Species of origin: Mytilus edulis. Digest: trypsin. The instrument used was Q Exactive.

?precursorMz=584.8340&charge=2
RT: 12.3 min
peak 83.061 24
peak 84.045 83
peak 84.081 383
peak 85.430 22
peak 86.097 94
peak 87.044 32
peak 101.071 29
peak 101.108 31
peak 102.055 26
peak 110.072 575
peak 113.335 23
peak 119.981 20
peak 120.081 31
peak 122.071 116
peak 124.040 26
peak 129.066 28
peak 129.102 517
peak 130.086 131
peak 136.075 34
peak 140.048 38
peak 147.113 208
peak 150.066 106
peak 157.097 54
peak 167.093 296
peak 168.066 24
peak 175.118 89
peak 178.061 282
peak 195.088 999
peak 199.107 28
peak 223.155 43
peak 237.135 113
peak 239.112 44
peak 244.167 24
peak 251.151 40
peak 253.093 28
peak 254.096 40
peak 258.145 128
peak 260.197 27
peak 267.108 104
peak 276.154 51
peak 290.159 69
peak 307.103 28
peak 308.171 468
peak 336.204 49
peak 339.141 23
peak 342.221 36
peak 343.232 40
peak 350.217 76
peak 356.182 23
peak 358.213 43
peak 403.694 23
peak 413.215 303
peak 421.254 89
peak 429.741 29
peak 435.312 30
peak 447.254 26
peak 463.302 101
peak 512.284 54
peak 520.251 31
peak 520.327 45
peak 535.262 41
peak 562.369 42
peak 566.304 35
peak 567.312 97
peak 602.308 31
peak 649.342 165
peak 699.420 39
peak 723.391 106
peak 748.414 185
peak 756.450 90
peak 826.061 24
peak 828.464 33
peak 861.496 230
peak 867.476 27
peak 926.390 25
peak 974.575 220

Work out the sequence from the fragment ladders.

With m/z 584.8340 and charge 2+, the precursor has a neutral mass of 1167.653 Da.

y-ion series, C-terminus onward, starting at 19.018 (water plus a proton):
y1 147.113: +128.095 = K
y2 276.154: +129.041 = E
y3 413.215: +137.061 = H
y4 512.284: +99.069 = V
y5 649.342: +137.058 = H
y6 748.414: +99.072 = V
y7 861.496: +113.082 = L/I
y8 974.575: +113.079 = L/I
Remainder from the last y ion to MH+: 194.09 = a gap that could be G + H, or P + P

Stepping through the b ions from the N-terminus, beginning from a proton (1.007):
b2 195.088: +194.081 = a gap that could be G + H
b3 308.171: +113.083 = L/I
b4 421.254: +113.083 = L/I
b5 520.327: +99.073 = V
b7 756.450: +236.123 = a gap that could be H + V
(MH+ - H2O) less the final b ion: 394.20 = a gap of unknown composition

Partial sequence: <194.081>LLVHVHEK. I and L are not distinguished.

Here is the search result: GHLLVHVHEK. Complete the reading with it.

GH weighs 194.080, for the gap of 194.081.
Calculated mass 1167.651 Da; observed 1167.653 Da.

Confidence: almost certain, 99%
What each peak is:
* 84.045 = imm(E-H2O)
* 84.081 = imm(K-NH3)
* 86.097 = imm(L/I)
* 101.108 = imm(K)
* 102.055 = imm(E)
* 110.072 = imm(H)
* 129.102 = y(1)-H2O+
* 130.086 = y(1)-NH3+
* 147.113 = y(1)+
* 167.093 = a(2)+
* 195.088 = b(2)+
* 223.155 = internal HL-CO
* 237.135 = internal VH
* 239.112 = internal HE-CO
* 251.151 = internal HL
* 258.145 = y(2)-H2O+
* 267.108 = internal HE
* 276.154 = y(2)+
* 290.159 = b(3)-H2O+
* 308.171 = b(3)+
* 336.204 = internal VHV
* 350.217 = internal LVH
* 413.215 = y(3)+
* 421.254 = b(4)+
* 447.254 = b(8)++
* 463.302 = internal HLLV
* 512.284 = y(4)+
* 520.327 = b(5)+
* 649.342 = y(5)+
* 748.414 = y(6)+
* 756.450 = b(7)+
* 861.496 = y(7)+
* 974.575 = y(8)+